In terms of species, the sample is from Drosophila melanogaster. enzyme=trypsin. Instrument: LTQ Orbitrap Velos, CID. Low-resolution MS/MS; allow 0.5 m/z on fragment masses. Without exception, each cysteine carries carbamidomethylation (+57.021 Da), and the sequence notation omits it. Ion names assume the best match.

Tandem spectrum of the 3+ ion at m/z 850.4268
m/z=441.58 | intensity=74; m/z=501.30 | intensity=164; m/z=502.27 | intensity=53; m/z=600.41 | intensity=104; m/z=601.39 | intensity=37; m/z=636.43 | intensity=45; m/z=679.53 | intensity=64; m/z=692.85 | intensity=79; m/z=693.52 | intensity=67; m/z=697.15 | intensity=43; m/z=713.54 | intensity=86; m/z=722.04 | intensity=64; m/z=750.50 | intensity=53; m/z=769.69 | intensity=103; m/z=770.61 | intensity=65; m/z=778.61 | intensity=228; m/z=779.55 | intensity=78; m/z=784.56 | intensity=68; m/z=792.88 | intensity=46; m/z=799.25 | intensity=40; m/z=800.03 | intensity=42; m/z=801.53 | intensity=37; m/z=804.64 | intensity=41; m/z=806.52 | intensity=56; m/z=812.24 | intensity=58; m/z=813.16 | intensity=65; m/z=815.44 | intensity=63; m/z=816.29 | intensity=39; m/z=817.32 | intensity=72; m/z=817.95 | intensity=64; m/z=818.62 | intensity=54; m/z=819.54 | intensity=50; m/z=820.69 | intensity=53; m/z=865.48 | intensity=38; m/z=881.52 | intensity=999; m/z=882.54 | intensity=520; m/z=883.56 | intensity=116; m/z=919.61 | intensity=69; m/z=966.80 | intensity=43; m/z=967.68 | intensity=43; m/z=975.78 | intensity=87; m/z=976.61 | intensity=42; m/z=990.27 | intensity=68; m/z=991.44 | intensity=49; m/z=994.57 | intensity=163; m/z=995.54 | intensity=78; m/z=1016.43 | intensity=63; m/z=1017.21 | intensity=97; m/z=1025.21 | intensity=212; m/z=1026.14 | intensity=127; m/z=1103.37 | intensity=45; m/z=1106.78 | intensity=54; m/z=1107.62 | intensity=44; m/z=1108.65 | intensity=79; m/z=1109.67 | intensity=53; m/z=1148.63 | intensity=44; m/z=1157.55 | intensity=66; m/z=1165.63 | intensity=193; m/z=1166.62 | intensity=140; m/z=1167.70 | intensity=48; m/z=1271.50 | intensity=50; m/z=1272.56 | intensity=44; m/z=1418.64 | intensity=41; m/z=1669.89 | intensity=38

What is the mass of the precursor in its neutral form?
2548.259 Da, found by subtracting 1.00728 from the m/z and multiplying the difference by 3.

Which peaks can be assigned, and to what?
501.30: y3
502.27: y3+i
600.41: y4
601.39: y4+i
636.43: b11^2
679.53: b6
692.85: b12^2
697.15: y12^2
713.54: y5
750.50: b7
769.69: b14-H2O^2 or y13-H2O^2
778.61: y13^2 or b14^2
784.56: y6
865.48: b8
881.52: y7
882.54: y7+i
975.78: b18^2
994.57: y8 or b9
1025.21: b19^2
1106.78: b20^2
1108.65: y9
1109.67: y9+i
1148.63: y10-NH3
1157.55: b10
1165.63: y10
1166.62: y10+i
1271.50: b11
1272.56: b11+i

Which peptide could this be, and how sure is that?
IHDEALADEYNLGNLPALVYYR 99%

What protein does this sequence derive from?
Hulk, isoform F (hlk, E1JGY6), residues 223 to 244.

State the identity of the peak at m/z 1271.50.
The ion b11 gives the peak at m/z 1271.50; it corresponds to the first 11 residues (IHDEALADEYN), charge 1+.